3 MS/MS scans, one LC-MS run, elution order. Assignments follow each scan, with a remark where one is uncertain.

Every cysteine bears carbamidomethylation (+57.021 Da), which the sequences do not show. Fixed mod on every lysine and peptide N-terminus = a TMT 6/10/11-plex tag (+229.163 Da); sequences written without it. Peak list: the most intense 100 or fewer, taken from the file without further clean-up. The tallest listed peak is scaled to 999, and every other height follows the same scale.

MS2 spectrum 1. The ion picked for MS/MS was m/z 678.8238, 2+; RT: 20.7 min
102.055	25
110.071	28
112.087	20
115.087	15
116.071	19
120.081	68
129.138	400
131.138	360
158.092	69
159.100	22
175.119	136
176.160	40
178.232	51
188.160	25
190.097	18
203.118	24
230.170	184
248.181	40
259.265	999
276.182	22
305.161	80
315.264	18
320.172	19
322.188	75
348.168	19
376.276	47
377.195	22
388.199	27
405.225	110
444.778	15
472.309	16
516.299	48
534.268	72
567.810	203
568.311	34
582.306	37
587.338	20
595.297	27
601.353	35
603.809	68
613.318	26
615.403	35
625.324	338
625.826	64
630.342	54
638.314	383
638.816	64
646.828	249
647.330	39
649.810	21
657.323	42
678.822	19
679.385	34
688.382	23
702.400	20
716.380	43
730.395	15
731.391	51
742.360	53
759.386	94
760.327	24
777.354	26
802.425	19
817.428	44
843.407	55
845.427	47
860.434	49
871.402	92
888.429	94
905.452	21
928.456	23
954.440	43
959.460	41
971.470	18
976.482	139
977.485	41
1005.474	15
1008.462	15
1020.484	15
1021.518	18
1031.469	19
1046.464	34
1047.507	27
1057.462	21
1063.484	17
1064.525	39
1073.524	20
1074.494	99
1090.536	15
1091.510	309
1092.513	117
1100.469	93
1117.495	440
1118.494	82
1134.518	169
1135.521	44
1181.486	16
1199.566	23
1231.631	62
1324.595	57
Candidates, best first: unidentified

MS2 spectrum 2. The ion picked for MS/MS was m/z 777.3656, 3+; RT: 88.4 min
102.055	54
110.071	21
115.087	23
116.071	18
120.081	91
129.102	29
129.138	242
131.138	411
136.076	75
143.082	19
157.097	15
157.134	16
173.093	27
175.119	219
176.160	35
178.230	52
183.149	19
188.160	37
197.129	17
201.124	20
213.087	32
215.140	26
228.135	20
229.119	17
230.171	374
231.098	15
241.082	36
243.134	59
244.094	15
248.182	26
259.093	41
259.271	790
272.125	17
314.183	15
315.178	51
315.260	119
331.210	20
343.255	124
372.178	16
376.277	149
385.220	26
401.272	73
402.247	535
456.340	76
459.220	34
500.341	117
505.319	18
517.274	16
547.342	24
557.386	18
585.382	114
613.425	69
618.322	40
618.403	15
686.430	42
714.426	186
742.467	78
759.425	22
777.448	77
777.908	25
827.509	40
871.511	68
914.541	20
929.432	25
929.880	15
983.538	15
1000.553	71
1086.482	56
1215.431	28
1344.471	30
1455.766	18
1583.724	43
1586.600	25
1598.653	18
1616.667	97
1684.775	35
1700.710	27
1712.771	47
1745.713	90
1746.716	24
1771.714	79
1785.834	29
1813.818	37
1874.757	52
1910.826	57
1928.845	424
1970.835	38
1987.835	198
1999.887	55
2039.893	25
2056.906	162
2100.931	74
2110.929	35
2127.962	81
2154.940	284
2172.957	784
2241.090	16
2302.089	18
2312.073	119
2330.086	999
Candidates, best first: not identified

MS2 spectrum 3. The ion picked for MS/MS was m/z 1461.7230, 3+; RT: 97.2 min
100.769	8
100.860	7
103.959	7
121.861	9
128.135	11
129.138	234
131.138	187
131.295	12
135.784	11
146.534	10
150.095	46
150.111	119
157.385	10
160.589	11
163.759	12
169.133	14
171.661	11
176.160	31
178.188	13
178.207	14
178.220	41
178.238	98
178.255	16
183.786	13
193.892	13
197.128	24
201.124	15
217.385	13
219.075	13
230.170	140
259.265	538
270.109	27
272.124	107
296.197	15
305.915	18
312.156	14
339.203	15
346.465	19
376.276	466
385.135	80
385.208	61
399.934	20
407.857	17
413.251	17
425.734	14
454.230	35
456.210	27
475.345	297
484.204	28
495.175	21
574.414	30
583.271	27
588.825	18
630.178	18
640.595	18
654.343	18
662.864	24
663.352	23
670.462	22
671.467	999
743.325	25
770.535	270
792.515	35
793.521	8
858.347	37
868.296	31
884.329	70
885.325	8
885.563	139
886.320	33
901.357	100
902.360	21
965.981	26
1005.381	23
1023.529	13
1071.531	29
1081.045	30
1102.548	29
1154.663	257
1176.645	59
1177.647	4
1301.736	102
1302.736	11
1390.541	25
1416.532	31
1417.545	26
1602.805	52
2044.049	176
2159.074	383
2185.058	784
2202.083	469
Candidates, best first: unassigned

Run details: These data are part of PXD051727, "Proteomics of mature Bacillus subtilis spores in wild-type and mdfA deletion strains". Sample species: Bacillus subtilis PY79. Experimental condition: strain: PY79; material: mature spores; extract: high pH reversed-phase peptide fraction; fraction: 1. Enzyme used for proteolysis: trypsin. The data come from Orbitrap Fusion.